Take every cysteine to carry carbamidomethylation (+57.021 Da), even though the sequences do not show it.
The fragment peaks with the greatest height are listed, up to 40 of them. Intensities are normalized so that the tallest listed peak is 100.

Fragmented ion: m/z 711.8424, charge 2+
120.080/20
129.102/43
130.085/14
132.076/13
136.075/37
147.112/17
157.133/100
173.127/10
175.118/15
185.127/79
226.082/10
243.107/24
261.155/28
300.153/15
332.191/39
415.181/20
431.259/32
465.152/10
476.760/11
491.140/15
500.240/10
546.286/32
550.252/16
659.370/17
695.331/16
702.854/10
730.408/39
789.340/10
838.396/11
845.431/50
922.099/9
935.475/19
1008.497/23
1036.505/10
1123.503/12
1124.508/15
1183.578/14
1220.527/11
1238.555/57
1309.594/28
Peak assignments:
147.112  y1 +K
261.155  y2 +N
332.191  y3 +A
431.259  y4 +V
546.286  y5 +D
659.370  y6 +L
730.408  y7 +A
845.431  y8 +D
1008.497  y9 +Y
1238.555  y11 +S(+27.99)D
1309.594  y12 +A
185.127  b2 +LA
300.153  b3 +S(+27.99)
415.181  b4 +D
129.102  y1-H2O
130.085  y1-NH3
1220.527  y11-H2O
157.133  a2
136.075  Y immonium
Interpretation: LAS(+27.99)DYDALDVANK, probability 0.90
Mods: formylation on S3
Theoretical neutral mass: 1421.6674 Da
Share of listed intensity explained: 71%
Cleavages seen: 12 of 12
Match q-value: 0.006
Protein match: Large ribosomal subunit protein uL23B (rpl-23A.2, Q20647)
Position in protein: 130-142
Taxon: Caenorhabditis elegans
Stretches of unproven order: none

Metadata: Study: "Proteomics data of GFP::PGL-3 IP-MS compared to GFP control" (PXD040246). The sample originates from Caenorhabditis elegans. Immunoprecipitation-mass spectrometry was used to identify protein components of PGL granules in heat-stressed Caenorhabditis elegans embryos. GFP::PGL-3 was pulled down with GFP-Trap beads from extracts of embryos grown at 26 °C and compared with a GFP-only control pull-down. Sample details: material: embryos; treatment: heat stress (26 °C); extract: GFP-Trap immunoprecipitation. Digestion: trypsin. Tandem mass spectra were obtained on Orbitrap Exploris 480 by means of HCD fragmentation.